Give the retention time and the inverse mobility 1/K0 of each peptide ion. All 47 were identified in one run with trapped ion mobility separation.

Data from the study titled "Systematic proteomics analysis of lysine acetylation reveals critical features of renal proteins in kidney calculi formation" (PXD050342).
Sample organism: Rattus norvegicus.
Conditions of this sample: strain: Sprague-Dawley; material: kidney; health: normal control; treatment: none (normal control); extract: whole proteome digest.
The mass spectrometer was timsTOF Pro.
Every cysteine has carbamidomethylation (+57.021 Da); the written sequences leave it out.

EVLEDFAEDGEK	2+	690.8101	39.8	1.007
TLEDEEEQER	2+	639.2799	10.1	0.939
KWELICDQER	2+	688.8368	33.4	0.983
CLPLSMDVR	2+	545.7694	49.1	0.898
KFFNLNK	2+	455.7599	24.3	0.825
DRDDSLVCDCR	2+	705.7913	13.5	0.976
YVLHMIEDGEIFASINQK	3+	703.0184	73.7	0.983
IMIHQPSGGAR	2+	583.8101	12.6	0.934
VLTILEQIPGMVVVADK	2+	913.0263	81.4	1.177
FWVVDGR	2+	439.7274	45.3	0.830
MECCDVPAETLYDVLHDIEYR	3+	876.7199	81.4	1.108
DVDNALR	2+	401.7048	13.6	0.766
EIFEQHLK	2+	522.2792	20.9	0.895
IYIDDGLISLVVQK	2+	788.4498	80.1	1.102
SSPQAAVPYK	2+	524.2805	17.0	0.852
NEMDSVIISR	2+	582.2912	36.1	0.932
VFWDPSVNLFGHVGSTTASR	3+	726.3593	76.9	0.937
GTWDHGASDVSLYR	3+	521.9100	34.9	0.823
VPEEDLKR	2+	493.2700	8.7	0.857
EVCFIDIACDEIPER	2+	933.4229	73.2	1.106
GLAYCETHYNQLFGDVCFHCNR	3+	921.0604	57.8	1.061
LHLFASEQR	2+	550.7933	25.6	0.900
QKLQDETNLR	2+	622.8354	8.1	0.962
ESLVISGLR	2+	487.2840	44.9	0.843
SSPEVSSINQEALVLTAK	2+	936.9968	58.7	1.191
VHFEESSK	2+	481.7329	9.0	0.867
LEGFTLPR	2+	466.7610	50.0	0.820
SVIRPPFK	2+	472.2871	26.1	0.884
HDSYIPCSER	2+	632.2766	13.7	0.974
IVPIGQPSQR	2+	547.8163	22.3	0.900
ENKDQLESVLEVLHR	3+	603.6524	62.5	0.891
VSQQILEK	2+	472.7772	15.7	0.845
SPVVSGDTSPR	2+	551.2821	10.7	0.905
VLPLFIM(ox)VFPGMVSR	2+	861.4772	85.0	1.116
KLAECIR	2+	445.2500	9.3	0.833
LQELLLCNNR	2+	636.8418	42.5	0.961
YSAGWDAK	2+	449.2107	16.8	0.814
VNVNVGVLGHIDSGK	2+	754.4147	46.5	1.082
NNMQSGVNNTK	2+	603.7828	7.6	0.937
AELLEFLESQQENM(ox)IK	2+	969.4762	76.7	1.166
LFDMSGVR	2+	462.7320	42.4	0.813
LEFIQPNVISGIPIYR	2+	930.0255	79.9	1.168
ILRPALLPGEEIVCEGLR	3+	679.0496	71.3	0.895
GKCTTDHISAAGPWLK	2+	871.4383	30.6	1.111
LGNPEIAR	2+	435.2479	15.5	0.784
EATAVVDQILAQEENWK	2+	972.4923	77.5	1.167
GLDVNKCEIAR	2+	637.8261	18.9	0.988